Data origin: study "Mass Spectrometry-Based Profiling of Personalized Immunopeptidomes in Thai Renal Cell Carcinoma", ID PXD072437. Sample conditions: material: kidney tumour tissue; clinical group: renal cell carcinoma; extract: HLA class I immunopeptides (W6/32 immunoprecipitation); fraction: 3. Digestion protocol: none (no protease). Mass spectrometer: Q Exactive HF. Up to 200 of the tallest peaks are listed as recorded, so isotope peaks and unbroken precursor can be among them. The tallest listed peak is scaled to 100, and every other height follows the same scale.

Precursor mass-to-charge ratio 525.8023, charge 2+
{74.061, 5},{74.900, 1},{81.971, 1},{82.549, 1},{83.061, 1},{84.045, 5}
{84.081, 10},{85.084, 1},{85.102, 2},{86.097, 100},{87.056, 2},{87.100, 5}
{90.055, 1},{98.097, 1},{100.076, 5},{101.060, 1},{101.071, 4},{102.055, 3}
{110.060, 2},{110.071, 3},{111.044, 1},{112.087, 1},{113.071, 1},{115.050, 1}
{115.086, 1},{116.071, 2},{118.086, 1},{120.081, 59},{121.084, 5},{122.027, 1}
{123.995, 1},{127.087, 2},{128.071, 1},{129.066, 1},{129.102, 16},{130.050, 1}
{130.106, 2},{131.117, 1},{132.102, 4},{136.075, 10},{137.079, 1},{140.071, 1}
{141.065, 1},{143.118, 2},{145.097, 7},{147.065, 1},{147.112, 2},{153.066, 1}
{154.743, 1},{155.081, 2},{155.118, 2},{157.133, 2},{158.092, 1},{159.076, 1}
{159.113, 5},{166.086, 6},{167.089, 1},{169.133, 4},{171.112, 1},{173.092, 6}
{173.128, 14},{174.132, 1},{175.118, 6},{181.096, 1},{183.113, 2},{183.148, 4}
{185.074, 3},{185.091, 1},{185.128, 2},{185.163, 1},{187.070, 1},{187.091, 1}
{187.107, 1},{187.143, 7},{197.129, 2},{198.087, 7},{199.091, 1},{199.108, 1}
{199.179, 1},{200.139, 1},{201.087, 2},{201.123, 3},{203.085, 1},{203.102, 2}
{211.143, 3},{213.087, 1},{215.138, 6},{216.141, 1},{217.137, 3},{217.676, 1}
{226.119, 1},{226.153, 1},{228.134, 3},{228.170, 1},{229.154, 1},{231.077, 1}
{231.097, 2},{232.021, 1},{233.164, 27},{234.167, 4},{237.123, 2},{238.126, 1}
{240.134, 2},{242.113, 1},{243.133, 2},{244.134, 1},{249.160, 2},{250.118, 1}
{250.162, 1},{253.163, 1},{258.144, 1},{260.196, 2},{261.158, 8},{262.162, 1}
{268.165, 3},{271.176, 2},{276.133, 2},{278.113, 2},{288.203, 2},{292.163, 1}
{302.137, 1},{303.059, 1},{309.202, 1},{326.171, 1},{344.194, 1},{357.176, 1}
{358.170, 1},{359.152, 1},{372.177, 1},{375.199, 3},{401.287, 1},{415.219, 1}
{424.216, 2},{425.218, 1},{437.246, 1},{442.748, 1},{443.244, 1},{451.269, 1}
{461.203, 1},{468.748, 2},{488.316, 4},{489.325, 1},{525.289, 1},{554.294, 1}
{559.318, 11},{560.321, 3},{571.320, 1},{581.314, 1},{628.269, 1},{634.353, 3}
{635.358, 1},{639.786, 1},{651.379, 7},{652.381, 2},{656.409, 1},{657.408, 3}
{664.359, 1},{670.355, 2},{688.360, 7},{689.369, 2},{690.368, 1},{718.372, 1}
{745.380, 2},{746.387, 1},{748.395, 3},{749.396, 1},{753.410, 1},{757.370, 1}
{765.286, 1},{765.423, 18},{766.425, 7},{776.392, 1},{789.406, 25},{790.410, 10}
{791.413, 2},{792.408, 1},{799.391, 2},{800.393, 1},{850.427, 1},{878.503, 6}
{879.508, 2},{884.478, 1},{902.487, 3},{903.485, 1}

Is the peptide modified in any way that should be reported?
No, nothing to report.

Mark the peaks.
86.097 [immonium L/I], 765.423 [y6], 136.075 [immonium Y], 651.379 [y5], 766.425 [y6 13C], 145.097 [a2], 173.092 [b2], 175.118 [y1], 878.503 [y7], 87.100 [immonium L/I 13C], 74.061 [immonium T], 488.316 [y4], 634.353 [y5-NH3], 748.395 [y6-NH3], 268.165 [b3-H2O], 87.056 [immonium N], 652.381 [y5 13C], 879.508 [y7 13C], 271.176 [y2-NH3], 155.081 [b2-H2O], 745.380 [b7-H2O], 288.203 [y2], 635.358 [y5-NH3 13C], 401.287 [y3], 112.087 [immonium R-NH3], 137.079 [immonium Y 13C], 746.387 [b7-H2O 13C], 749.396 [y6-NH3 13C], 158.092 [y1-NH3]

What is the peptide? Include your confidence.
ATINYSLLR
Certainty: 99%

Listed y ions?
y1, y2, y3, y4, y5, y6 and y7.

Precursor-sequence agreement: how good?
m/z (calc) = 525.8007; error = +3.0 ppm.